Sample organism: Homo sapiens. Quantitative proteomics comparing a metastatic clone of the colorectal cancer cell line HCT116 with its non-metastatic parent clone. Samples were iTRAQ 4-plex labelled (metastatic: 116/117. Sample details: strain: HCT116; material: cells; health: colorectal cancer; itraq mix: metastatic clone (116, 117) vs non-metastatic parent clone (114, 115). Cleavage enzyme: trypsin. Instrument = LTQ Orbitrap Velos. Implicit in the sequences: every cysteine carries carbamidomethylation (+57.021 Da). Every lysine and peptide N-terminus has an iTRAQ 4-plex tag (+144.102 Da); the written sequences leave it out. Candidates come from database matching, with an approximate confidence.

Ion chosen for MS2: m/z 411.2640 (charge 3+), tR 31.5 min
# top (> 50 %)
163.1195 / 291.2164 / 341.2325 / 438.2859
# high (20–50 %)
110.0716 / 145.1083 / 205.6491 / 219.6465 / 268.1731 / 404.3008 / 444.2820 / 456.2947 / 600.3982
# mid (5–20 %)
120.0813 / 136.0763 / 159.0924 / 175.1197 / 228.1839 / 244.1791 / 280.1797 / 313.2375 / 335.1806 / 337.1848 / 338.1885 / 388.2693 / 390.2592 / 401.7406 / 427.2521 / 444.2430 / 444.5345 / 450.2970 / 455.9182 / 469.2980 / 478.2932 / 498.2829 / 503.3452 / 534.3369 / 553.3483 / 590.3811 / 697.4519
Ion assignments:
mz,ion
291.22,y1 +K
438.29,y2 +F
219.65,y2^2
268.17,y3^2 +P
600.40,b4
697.45,b5 +P
498.28,RPPF internal
120.08,immonium F
145.11,cleaved tag
Possible sequences: {"SVIRPPFK": 0.90}
Elemental formula: C53[13C]6H98N14[15N]2O12; Calculated mass: 1230.7692 Da; Precursor error: +0.8 ppm; Backbone bonds with an ion: 4 of 7; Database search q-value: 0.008; Protein: Dynactin subunit 5 (DCTN5, Q9BTE1); Protein positions: 67-74; Protein's organism: Homo sapiens